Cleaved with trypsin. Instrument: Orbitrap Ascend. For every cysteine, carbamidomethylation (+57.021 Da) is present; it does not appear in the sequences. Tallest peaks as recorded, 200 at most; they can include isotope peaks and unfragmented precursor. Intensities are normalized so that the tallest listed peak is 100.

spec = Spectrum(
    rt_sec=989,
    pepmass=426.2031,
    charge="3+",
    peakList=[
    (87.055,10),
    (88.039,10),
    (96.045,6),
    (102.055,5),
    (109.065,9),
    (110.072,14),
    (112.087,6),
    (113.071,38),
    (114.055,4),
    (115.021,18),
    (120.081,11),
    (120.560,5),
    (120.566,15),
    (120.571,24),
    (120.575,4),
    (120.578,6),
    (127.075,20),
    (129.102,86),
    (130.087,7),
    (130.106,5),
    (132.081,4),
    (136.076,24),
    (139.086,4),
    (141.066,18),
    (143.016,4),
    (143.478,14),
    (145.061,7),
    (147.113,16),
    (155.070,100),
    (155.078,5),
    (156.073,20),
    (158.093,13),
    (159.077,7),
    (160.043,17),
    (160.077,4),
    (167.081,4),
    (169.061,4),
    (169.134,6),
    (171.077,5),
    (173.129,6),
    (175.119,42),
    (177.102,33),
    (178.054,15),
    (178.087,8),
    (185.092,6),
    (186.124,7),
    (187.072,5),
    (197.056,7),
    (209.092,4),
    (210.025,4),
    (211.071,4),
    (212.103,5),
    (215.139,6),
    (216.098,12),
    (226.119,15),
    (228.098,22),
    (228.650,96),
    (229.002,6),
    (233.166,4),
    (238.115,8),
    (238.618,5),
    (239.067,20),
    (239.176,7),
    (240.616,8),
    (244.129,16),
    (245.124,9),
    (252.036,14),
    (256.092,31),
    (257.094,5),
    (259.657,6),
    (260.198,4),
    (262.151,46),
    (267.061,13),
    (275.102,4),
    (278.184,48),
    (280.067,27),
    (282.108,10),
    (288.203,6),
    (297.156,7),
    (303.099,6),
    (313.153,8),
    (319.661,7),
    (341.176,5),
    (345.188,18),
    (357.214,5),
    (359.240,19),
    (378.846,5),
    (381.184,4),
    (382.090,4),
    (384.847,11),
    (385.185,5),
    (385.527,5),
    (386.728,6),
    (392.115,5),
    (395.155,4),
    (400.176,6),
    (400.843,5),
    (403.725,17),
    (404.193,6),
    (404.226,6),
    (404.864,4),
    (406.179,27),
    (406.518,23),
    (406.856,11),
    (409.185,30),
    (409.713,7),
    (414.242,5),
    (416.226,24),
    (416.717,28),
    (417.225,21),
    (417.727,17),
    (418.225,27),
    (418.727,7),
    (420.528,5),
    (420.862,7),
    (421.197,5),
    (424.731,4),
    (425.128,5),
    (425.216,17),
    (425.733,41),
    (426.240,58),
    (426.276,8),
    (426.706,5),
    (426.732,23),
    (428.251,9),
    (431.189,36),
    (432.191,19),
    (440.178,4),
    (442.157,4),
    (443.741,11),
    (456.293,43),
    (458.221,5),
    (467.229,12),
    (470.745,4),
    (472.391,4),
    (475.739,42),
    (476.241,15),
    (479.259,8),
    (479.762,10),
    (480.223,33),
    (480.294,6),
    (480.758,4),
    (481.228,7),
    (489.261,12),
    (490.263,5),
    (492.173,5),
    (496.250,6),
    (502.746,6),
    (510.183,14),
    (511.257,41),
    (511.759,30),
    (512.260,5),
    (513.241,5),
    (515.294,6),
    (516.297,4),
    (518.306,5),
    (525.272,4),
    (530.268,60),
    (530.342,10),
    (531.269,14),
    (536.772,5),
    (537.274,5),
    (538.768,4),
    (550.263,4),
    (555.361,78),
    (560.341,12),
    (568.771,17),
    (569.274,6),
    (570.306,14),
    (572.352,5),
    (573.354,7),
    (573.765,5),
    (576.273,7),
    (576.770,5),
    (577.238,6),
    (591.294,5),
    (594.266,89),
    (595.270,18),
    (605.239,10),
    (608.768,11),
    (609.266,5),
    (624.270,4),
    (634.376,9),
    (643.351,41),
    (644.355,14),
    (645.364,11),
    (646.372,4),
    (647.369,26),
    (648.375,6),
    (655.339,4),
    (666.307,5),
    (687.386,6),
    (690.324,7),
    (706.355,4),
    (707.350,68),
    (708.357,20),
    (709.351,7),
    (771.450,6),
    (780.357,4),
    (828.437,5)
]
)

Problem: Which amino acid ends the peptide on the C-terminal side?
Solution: Arginine, written R.

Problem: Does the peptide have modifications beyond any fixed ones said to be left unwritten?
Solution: Yes (an acetaldehyde adduct on the N-terminus and oxidation on M9).

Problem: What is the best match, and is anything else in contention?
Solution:
#1 (+26)-NDADKINAM(ox)SR (90%)

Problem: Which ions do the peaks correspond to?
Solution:
immonium N	87.055
immonium D	88.039
immonium R-NH3	112.087
a1	113.071
b1	141.066
y1-NH3	158.093
y1	175.119
a2	228.098
b2-NH3	239.067
y4++	240.616
y2-NH3	245.124
b2	256.092
b2 13C	257.094
y2	262.151
y9+++	341.176
y3-CH4SO	345.188
int DKI	357.214
y3	409.185
y7-NH3++	409.713
y4-CH4SO	416.226
y7++	418.225
y7++ 13C	418.727
precursor-NH3+++	420.528
precursor-NH3+++ 13C	420.862
precursor-NH3+++ 13C2	421.197
int ADKI	428.251
b4	442.157
y8-CH4SO++	443.741
y8-NH3++	467.229
y8++	475.739
y8++ 13C	476.241
y9-CH4SO++	479.259
y9-CH4SO++ 13C	479.762
y4	480.223
y4 13C	481.228
y9-NH3++	502.746
y9++	511.257
y9++ 13C	511.759
y9++ 13C2	512.260
y5-CH4SO	530.268
y5-CH4SO 13C	531.269
y10-CH4SO++	536.772
y10-CH4SO++ 13C	537.274
y10++	568.771
y10++ 13C	569.274
y5-NH3	577.238
y5	594.266
y5 13C	595.270
y6-CH4SO	643.351
y6-CH4SO 13C	644.355
y6-CH4SO 13C2	645.364
y6-CH4SO 13C3	646.372
b6-NH3	666.307
y6-NH3	690.324
y6	707.350
y6 13C	708.357
y7-CH4SO	771.450
b7-NH3	780.357